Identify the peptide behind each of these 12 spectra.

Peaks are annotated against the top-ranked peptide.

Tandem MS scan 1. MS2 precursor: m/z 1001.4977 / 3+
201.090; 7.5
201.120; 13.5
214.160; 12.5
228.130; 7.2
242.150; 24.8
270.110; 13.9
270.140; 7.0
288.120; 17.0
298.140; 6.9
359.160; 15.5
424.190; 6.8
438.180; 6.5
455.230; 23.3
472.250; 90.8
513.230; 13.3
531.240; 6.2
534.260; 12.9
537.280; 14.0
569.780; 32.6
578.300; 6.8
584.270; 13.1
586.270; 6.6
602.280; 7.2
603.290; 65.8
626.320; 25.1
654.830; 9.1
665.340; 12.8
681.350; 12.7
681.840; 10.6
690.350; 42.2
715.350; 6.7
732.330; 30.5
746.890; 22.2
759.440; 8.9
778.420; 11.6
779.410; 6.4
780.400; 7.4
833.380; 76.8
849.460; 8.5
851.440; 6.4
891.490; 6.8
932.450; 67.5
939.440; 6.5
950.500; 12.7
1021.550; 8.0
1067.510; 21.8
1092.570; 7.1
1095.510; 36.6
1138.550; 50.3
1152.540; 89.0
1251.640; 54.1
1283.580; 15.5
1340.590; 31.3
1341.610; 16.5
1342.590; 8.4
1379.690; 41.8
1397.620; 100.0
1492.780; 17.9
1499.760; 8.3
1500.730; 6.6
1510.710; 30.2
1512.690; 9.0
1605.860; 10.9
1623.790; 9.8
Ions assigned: 472.250 y4; 603.290 y5; 732.330 y6; 833.380 y7; 932.450 y8; 1095.510 y9; 1152.540 y10; 1283.580 y11; 1340.590 y12; 1397.620 y13; 1510.710 y14; 1623.790 y15; 288.120 b3; 359.160 b4; 531.240 b6; 602.280 b7; 715.350 b8; 939.440 b10; 1067.510 b11; 534.260 b11^2+; 1138.550 b12; 569.780 b12^2+; 1251.640 b13; 626.320 b13^2+; 1379.690 b14; 690.350 b14^2+; 1492.780 b15; 746.890 b15^2+; 1605.860 b16; 455.230 y4-NH3; 586.270 y5-NH3; 270.110 b3-H2O; 513.230 b6-H2O; 584.270 b7-H2O; 681.350 b14-H2O^2+; 681.840 b14-NH3^2+; 851.440 b18-H2O^2+; 242.150 internal IQ; 298.140 internal PAE
Hits:
1. ASEAATAISHQAIQILGGMGYVTEMPAER, 99%
Modifications: none
Formula: C128H208N36O43S2
Source protein: Short-chain specific acyl-CoA dehydrogenase, mitochondrial (Acads, P15651)
Protein's organism: Rattus norvegicus

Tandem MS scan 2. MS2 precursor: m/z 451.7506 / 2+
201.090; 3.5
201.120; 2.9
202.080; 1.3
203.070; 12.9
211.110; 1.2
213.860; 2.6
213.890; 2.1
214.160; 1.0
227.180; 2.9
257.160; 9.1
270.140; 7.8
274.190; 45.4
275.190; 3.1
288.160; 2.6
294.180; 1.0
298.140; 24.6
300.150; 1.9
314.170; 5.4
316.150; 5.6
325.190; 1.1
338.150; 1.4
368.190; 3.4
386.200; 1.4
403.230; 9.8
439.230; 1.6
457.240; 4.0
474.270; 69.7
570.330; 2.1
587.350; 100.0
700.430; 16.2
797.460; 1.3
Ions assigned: 274.190 y2; 403.230 y3; 474.270 y4; 587.350 y5; 294.180 y5^2+; 700.430 y6; 203.070 b2; 316.150 b3; 257.160 y2-NH3; 386.200 y3-NH3; 457.240 y4-NH3; 570.330 y5-NH3; 298.140 b3-H2O; 288.160 a3; 314.170 internal IAE
Hits:
1. DSIIAEVR, 90%
2. DSILAEVR, 10%
Mass alone cannot separate the I and L versions.
Modifications: none
Formula: C38H67N11O14

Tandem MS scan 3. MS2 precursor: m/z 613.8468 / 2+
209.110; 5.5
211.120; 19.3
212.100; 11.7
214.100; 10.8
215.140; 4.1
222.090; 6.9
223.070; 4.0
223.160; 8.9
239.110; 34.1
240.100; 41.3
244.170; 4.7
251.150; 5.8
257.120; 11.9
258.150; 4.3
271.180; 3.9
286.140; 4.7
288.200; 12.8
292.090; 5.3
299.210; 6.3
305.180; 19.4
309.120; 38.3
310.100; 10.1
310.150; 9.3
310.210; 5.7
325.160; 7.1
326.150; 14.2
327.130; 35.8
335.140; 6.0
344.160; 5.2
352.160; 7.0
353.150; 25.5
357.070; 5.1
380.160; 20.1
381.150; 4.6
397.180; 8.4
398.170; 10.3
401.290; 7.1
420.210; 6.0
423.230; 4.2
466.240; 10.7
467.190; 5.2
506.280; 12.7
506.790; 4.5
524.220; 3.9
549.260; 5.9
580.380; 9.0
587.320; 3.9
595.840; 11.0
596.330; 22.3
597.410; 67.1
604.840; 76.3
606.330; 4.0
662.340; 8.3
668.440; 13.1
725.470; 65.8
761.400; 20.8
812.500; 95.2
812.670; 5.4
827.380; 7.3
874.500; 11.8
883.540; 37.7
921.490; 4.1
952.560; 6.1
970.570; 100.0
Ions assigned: 288.200 y2; 401.290 y3; 597.410 y5; 668.440 y6; 725.470 y7; 812.500 y8; 883.540 y9; 970.570 y10; 257.120 b2; 344.160 b3; 271.180 y2-NH3; 580.380 y5-NH3; 952.560 y10-H2O; 239.110 b2-H2O; 240.100 b2-NH3; 326.150 b3-H2O; 327.130 b3-NH3; 397.180 b4-H2O; 398.170 b4-NH3; 921.490 b10-H2O; 604.840 prec-H2O^2+
Hits:
1. QQSASGAPVLLR, 99%
Modifications: none
Formula: C52H91N17O17
Source protein: Persulfide dioxygenase ETHE1, mitochondrial (Ethe1, A6J903)
Protein's organism: Rattus norvegicus

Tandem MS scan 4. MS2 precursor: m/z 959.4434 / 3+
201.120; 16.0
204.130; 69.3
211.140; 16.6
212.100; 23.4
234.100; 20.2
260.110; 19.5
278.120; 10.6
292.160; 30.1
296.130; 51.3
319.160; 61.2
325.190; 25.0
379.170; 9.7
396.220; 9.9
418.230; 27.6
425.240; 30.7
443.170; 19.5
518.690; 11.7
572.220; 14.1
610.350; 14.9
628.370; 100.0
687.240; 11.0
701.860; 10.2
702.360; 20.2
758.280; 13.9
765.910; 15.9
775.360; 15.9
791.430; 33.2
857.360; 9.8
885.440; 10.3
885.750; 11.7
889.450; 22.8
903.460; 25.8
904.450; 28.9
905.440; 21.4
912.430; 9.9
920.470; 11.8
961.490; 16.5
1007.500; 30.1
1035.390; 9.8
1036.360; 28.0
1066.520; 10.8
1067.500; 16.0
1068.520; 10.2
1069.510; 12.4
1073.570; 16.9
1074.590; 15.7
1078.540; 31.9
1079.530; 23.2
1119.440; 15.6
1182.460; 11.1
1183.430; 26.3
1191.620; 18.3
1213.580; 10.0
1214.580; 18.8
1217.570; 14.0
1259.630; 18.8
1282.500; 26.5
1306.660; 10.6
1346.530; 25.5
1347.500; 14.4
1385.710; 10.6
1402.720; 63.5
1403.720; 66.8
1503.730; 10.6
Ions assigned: 319.160 y3; 418.230 y4; 628.370 y6; 791.430 y7; 396.220 y7^2+; 920.470 y8; 1007.500 y9; 1078.540 y10; 1191.620 y11; 1402.720 y13; 701.860 y13^2+; 765.910 y14^2+; 1217.570 y21^2+; 296.130 b3; 443.170 b4; 572.220 b5; 687.240 b6; 758.280 b7; 1036.360 b9; 518.690 b9^2+; 1183.430 b10; 610.350 y6-H2O; 903.460 y8-NH3; 1385.710 y13-NH3; 278.120 b3-H2O; 379.170 b4-CH4SO; 1119.440 b10-CH4SO; 1282.500 b11-CH4SO; 425.240 internal PLVD; 1403.720 y13 13C
Hits:
1. GTHM[Oxidation]EN[Deamidated]AYDFYKPNLASEYPLVDGK, 98%
Modifications: oxidation on M4 and deamidation on N6
Formula: C129H186N30O43S
Source protein: Hydroxymethylglutaryl-CoA synthase, mitochondrial (Hmgcs2, P22791)
Protein's organism: Rattus norvegicus

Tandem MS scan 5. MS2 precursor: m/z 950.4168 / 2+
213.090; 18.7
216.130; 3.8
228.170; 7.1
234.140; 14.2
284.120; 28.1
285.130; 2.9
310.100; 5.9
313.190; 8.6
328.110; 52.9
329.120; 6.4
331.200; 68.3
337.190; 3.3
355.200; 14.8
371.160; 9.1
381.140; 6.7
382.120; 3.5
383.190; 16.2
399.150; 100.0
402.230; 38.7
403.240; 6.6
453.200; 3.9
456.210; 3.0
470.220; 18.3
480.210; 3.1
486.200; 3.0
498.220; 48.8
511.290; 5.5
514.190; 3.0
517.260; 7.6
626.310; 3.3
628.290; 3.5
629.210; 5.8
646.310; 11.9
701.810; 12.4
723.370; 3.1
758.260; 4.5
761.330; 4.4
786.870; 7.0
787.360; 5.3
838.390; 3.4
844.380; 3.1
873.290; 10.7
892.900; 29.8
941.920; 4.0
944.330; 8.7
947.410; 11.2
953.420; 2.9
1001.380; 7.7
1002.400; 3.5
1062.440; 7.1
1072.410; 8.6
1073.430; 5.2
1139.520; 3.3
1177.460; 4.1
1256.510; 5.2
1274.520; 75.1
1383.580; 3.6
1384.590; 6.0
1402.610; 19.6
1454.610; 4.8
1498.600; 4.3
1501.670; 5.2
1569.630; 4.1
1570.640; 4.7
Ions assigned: 331.200 y3; 402.230 y4; 517.260 y5; 646.310 y6; 761.330 y7; 947.410 y8; 1062.440 y9; 1177.460 y10; 1274.520 y11; 1402.610 y12; 701.810 y12^2+; 1501.670 y13; 786.870 y14^2+; 844.380 y15^2+; 892.900 y16^2+; 213.090 b2; 328.110 b3; 399.150 b4; 498.220 b5; 626.310 b6; 723.370 b7; 838.390 b8; 953.420 b9; 1139.520 b10; 1383.580 b12; 1498.600 b13; 1569.630 b14; 216.130 y2-H2O; 313.190 y3-H2O; 628.290 y6-H2O; 1256.510 y11-H2O; 1384.590 y12-H2O; 310.100 b3-H2O; 381.140 b4-H2O; 480.210 b5-H2O; 941.920 prec-NH3^2+; 228.170 internal VK; 383.190 internal PDAV; 456.210 internal KPDD; 511.290 internal PDAVK; 514.190 internal PDDW; 758.260 internal PDDWDE; 1570.640 b14 13C
Hits:
1. DPDAVKPDDWDEDAPSK, 99%
Modifications: none
Formula: C81H118N20O33
Source protein: Calnexin (Canx, P35565)
Protein's organism: Rattus norvegicus

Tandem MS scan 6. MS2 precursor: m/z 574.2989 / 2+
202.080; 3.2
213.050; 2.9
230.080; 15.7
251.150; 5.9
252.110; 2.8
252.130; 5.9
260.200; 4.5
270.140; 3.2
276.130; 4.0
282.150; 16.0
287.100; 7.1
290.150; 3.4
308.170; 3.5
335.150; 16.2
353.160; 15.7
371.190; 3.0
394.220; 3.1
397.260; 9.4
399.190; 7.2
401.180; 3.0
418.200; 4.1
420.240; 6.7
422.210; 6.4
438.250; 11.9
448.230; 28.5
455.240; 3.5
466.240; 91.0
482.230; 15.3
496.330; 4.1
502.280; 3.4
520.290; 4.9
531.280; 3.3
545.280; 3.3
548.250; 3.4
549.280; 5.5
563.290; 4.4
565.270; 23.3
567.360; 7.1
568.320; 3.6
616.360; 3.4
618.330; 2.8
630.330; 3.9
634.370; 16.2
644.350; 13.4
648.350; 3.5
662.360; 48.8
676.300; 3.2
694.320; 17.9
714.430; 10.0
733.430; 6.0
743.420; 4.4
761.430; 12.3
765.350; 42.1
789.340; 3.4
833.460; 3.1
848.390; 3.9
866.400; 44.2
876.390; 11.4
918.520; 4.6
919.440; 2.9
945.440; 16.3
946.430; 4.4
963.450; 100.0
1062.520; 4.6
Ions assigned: 260.200 y2; 397.260 y3; 496.330 y4; 567.360 y5; 714.430 y6; 918.520 y8; 230.080 b2; 287.100 b3; 213.050 b2-NH3; 202.080 a2
Hits:
1. NDGFFAVHLK, 90%
Modifications: none
Formula: C54H78N14O14
Source protein: Unconventional myosin-Ib (Myo1b, Q05096)
Protein's organism: Rattus norvegicus

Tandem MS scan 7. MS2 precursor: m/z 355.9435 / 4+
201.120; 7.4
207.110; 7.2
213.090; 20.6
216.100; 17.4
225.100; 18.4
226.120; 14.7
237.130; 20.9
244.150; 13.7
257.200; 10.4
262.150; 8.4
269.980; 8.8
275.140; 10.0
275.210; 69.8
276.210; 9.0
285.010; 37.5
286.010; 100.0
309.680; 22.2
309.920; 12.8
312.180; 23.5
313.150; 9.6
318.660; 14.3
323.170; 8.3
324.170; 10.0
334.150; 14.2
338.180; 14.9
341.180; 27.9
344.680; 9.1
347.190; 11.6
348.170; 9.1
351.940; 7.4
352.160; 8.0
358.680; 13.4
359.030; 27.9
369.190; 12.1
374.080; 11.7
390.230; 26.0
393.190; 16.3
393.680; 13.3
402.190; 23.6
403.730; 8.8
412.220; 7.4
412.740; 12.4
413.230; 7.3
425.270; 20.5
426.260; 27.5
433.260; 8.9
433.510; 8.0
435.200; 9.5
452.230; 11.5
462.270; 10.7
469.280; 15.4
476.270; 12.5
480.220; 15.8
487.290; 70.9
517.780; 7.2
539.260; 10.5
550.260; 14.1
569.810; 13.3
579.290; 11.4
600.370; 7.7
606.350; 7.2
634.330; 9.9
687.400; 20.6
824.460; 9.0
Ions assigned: 275.210 y2; 390.230 y3; 487.290 y4; 244.150 y4^2+; 600.370 y5; 687.400 y6; 824.460 y7; 412.740 y7^2+; 462.270 y8^2+; 569.810 y10^2+; 469.280 y4-H2O; 403.730 y7-H2O^2+; 517.780 y9-NH3^2+; 352.160 b4-H2O; 480.220 b5-H2O; 579.290 b6-H2O; 358.680 b7-H2O^2+; 402.190 b8-H2O^2+; 313.150 internal PSQ; 338.180 internal HSL; 341.180 internal PDK; 412.220 internal PSQV
Hits:
1. QGPSQVHSLPDKK, 99%
Modifications: none
Formula: C61H101N19O20

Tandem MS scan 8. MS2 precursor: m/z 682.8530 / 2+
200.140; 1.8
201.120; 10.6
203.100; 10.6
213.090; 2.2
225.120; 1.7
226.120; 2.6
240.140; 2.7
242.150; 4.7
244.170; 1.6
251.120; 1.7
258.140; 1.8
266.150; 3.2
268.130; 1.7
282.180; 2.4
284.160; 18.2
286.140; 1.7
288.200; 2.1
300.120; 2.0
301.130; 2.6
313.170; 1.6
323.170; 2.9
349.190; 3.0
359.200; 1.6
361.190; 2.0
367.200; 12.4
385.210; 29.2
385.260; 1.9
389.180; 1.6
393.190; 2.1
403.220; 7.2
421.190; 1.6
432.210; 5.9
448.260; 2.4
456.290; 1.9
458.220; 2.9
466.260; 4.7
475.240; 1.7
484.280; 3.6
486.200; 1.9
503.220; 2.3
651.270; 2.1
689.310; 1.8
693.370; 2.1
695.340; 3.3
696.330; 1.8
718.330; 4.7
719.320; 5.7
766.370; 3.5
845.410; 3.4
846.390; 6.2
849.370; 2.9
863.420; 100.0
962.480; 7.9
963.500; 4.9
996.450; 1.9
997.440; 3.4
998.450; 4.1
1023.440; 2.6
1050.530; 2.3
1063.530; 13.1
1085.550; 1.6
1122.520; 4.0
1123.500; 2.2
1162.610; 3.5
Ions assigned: 475.240 y3; 766.370 y6; 863.420 y7; 432.210 y7^2+; 962.480 y8; 1063.530 y9; 1162.610 y10; 203.100 b2; 403.220 b4; 458.220 y3-NH3; 846.390 y7-NH3; 284.160 b3-H2O; 385.210 b4-H2O; 484.280 b5-H2O; 226.120 internal PAG; 301.130 internal NW; 389.180 internal PAGY; 503.220 internal PAGYN
Hits:
1. TTVTVPAGYNWR, 99%
Modifications: none
Formula: C62H93N17O18
Source protein: Alanine--glyoxylate aminotransferase (Agxt, P09139)
Protein's organism: Rattus norvegicus

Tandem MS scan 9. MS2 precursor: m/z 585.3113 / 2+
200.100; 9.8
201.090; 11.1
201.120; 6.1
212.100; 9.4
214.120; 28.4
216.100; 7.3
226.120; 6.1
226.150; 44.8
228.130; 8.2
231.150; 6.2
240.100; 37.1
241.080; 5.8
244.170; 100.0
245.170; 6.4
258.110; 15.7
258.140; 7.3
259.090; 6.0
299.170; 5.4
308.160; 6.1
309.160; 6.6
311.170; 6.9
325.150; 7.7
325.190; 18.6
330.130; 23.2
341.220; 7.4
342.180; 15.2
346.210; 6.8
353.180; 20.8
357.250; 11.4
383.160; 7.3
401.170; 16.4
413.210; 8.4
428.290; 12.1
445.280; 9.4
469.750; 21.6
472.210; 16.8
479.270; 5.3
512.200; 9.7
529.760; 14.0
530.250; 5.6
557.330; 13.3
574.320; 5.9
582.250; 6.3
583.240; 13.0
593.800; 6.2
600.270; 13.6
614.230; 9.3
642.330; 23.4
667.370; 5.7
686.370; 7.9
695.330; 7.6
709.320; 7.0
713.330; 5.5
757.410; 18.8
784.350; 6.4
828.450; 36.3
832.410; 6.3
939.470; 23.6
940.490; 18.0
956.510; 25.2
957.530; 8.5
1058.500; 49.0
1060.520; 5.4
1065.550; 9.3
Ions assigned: 244.170 y2; 357.250 y3; 428.290 y4; 557.330 y5; 686.370 y6; 757.410 y7; 828.450 y8; 956.510 y9; 214.120 b2; 342.180 b3; 413.210 b4; 939.470 y9-NH3; 469.750 y9-H2O^2+; 325.150 b3-NH3; 299.170 internal VQA; 330.130 internal AEE; 401.170 internal AAEE
Hits:
1. NVQAAEEALPK, 99%
Modifications: none
Formula: C50H84N14O18
Source protein: Glycerol-3-phosphate dehydrogenase, mitochondrial (Gpd2, P35571)
Protein's organism: Rattus norvegicus

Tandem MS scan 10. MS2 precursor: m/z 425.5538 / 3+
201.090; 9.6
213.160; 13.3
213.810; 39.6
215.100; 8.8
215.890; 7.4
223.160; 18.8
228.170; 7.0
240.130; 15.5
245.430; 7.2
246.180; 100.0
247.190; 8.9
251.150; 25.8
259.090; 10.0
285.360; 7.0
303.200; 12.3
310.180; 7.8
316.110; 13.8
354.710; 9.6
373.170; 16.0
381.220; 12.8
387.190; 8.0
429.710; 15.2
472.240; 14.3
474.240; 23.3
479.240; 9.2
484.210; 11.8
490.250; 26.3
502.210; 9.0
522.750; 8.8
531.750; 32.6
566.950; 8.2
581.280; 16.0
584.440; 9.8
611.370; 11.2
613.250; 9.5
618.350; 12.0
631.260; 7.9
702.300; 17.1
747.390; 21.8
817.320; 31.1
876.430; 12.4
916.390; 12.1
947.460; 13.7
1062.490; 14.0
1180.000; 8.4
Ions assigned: 246.180 y2; 490.250 y4; 618.350 y5; 747.390 y6; 876.430 y7; 947.460 y8; 474.240 y8^2+; 1062.490 y9; 531.750 y9^2+; 581.280 y10^2+; 213.160 b2; 228.170 y2-H2O; 472.240 y4-H2O; 429.710 y7-H2O^2+; 522.750 y9-H2O^2+; 310.180 b3-H2O; 381.220 b4-H2O; 259.090 internal EE; 373.170 internal KED; 387.190 internal EEK; 502.210 internal EKED
Hits:
1. LVDAEEKEDVK, 99%
Modifications: none
Formula: C54H91N13O22
Source protein: ATP synthase peripheral stalk subunit d, mitochondrial (Atp5pd, P31399)
Protein's organism: Rattus norvegicus

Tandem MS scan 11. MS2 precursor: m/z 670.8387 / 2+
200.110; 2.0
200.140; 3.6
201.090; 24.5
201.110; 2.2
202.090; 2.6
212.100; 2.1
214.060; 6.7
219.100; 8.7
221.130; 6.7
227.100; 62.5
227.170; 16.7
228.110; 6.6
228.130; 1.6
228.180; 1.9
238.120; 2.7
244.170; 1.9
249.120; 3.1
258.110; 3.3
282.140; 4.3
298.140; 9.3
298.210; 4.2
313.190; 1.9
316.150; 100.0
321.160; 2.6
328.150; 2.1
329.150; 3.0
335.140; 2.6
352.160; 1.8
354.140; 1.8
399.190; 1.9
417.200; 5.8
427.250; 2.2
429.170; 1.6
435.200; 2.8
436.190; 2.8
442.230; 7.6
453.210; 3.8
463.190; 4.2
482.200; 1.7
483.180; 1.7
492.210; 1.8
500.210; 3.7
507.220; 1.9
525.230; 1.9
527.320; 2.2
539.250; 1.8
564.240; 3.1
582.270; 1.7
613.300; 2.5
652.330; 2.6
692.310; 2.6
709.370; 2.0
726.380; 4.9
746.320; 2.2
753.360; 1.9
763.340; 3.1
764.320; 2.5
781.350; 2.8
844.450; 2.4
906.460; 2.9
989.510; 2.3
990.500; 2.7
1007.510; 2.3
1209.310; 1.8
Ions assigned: 219.100 y2; 316.150 y3; 417.200 y4; 298.210 b3; 427.250 b4; 726.380 b8; 201.090 y2-H2O; 298.140 y3-H2O; 399.190 y4-H2O; 652.330 b7-NH3; 906.460 b10-H2O; 1007.510 b11-H2O; 258.110 internal AEG; 328.150 internal TPE
Hits:
1. IIAEGANGPTTPEA, 90%
Modifications: none
Formula: C57H93N15O22
Source protein: Glutamate dehydrogenase 1, mitochondrial (Glud1, P10860)
Protein's organism: Rattus norvegicus

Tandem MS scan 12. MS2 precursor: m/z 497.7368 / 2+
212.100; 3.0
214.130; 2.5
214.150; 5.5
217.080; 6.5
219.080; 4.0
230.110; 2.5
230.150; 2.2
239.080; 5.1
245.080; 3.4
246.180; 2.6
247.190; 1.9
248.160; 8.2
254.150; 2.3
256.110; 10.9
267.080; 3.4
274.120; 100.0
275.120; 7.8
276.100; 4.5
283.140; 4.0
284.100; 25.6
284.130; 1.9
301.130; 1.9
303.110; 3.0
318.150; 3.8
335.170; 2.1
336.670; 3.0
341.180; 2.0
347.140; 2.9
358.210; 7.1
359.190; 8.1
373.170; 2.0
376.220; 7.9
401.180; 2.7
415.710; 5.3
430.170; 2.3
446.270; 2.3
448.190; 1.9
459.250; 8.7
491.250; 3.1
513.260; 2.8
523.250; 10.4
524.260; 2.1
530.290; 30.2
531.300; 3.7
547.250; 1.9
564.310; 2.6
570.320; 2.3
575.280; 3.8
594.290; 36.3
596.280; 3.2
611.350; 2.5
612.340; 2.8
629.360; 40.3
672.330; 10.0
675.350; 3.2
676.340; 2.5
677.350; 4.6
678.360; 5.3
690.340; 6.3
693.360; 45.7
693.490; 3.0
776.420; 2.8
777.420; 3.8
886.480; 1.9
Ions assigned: 248.160 y2; 376.220 y3; 523.250 y4; 594.290 y5; 693.360 y6; 401.180 b3; 230.150 y2-H2O; 358.210 y3-H2O; 359.190 y3-NH3; 530.290 y5-CH4SO; 629.360 y6-CH4SO; 675.350 y6-H2O; 676.340 y6-NH3; 284.100 b2-H2O; 274.120 a2; 219.080 internal AM[Oxidation]; 276.100 internal M[Oxidation]Q; 318.150 internal VAM[Oxidation]; 347.140 internal AM[Oxidation]Q
Hits:
1. DWVAM[Oxidation]QTK, 99%
Modifications: oxidation on M5
Formula: C43H67N11O14S

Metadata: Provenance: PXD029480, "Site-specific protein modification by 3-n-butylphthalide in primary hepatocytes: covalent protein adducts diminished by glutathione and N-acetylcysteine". The sample analysed here came from Rattus norvegicus. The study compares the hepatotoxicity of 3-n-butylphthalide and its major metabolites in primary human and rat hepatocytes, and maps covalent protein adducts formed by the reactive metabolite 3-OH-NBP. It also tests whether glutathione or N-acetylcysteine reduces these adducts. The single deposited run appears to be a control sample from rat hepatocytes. Primary rat hepatocyte proteins digested and analysed by LC-MS/MS on a Q Exactive HF-X to identify 3-OH-NBP-modified Cys, Lys and Ser sites. The enzyme used for digestion was trypsin. Data were collected on Q Exactive HF-X.